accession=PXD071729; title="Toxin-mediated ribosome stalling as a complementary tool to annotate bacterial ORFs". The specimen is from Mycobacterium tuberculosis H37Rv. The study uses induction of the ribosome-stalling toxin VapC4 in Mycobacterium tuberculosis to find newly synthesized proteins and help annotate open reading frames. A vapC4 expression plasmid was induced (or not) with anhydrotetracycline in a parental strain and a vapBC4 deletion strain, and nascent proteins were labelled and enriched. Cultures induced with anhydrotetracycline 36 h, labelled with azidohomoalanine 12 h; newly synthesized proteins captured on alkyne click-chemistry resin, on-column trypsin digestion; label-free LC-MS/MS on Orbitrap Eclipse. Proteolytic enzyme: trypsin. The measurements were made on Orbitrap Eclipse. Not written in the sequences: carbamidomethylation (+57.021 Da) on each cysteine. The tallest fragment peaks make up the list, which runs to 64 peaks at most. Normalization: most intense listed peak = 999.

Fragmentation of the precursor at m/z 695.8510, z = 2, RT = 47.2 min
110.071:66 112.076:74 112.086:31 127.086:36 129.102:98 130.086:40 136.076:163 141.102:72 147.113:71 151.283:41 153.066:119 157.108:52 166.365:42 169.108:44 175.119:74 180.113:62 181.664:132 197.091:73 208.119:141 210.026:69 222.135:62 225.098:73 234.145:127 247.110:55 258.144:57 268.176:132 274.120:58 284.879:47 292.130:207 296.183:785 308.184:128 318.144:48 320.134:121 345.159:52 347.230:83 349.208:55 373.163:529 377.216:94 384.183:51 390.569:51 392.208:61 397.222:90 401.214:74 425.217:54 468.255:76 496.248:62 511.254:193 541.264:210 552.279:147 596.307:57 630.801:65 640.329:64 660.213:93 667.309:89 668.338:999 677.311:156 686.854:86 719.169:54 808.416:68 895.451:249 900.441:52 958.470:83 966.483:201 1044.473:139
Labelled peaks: y_8 895.45; y_9 966.48; y_10++ 552.28; b_10 1044.47; y_2 234.15; y_1-H2O 129.10; a_4 397.22; precursor-H2O++ 686.85; y_3 347.23; a_5 468.26; y_1 147.11; y_7 808.42; H immonium 110.07; y_12-NH3++ 630.80; b_5 496.25; b_4 425.22; y_1-NH3 130.09
Sequences that fit:
  LSSHASFEGQLSK - firm
Formula: C60H95N17O21; Intensity explained: 22%; Cleavages seen: 7 of 12; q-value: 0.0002; Source protein: DNA polymerase III subunit alpha (dnaE1, P9WNT7); Protein positions: 124-136; Precursor neutral mass: 1389.687 Da